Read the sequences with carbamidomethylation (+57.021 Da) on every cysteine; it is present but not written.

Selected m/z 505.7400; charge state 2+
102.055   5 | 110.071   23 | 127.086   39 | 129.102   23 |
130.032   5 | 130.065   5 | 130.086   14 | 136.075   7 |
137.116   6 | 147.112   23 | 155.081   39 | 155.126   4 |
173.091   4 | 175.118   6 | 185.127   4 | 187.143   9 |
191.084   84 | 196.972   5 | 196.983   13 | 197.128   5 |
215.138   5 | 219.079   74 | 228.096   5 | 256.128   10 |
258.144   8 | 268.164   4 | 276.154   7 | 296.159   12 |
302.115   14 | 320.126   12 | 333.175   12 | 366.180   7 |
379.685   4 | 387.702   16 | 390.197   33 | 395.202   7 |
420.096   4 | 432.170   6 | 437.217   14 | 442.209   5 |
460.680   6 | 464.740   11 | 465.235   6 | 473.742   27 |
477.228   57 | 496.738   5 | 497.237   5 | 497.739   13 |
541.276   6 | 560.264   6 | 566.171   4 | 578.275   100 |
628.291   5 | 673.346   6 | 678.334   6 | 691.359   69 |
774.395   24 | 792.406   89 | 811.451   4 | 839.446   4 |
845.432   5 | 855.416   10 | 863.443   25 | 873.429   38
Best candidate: M[Oxidation]ATLTSGGEK, probable, 90%
Mods: oxidation on M1 | Molecular formula: C40H71N11O17S | Calculated monoisotopic mass: 1009.4750 Da | Share of listed intensity explained: 73% | Bond coverage: 9 of 9 | Protein match: G patch domain-containing protein 4 (GPATCH4, Q5T3I0) | Neutral mass: 1009.465 Da | Order taken from the database: none
Assignments: 147.112 (y(1)+) | 276.154 (y(2)+) | 333.175 (y(3)+) | 390.197 (y(4)+) | 477.228 (y(5)+) | 578.275 (y(6)+) | 691.359 (y(7)+) | 792.406 (y(8)+) | 863.443 (y(9)+) | 219.079 (b(2)+) | 320.126 (b(3)+) | 129.102 (y(1)-H2O+) | 130.086 (y(1)-NH3+) | 258.144 (y(2)-H2O+) | 560.264 (y(6)-H2O+) | 673.346 (y(7)-H2O+) | 774.395 (y(8)-H2O+) | 387.702 (y(8)-H2O++) | 845.432 (y(9)-H2O+) | 155.081 (b(2)-CH4SO+) | 256.128 (b(3)-CH4SO+) | 302.115 (b(3)-H2O+) | 191.084 (a(2)+) | 473.742 (parent-CH4SO++) | 496.738 (parent-H2O++) | 173.091 (int. AT) | 187.143 (int. TL-CO) | 197.128 (int. TL-H2O) | 215.138 (int. TL) | 102.055 (Imm-E) | 497.237 (parent-H2O++ isotope)

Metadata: Sampled organism(s): Homo sapiens. Conditions of this sample: strain: HEK293; material: cells; extract: total proteome; method: SILAC labelling; fraction: 14. The protease here was trypsin. The method of fragmentation was HCD.